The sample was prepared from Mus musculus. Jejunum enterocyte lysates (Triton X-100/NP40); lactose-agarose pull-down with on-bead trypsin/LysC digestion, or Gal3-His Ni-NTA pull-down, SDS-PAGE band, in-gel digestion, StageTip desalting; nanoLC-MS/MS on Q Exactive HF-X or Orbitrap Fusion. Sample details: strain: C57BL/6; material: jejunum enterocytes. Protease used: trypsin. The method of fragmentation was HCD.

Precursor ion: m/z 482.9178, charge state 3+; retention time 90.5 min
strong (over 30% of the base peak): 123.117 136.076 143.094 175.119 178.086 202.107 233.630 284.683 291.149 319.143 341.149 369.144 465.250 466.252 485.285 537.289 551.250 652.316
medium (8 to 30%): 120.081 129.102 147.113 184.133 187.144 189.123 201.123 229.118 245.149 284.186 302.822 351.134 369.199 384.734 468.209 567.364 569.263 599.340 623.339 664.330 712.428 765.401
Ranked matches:
1. [+42.0106]-YYVTIIDAPGHR (0.90)
Modified residues: acetylation on the N-terminus; Formula: C67H99N17O19; Theoretical neutral mass: 1445.7303 Da; Matched intensity: 49%; Backbone bonds with an ion: 9 of 11; Measured neutral mass: 1445.732 Da
Peak labels: {"y1": 175.119, "y3": 369.199, "y4": 466.252, "y4(2+)": 233.630, "y5": 537.289, "y6": 652.316, "y7": 765.401, "b2": 369.144, "b3": 468.209, "b4": 569.263, "b2-H2O": 351.134, "b4-H2O": 551.250, "b5-H2O": 664.330, "a1": 178.086, "a2": 341.149, "internal-VT": 201.123, "internal-ID": 229.118, "Y immonium": 136.076}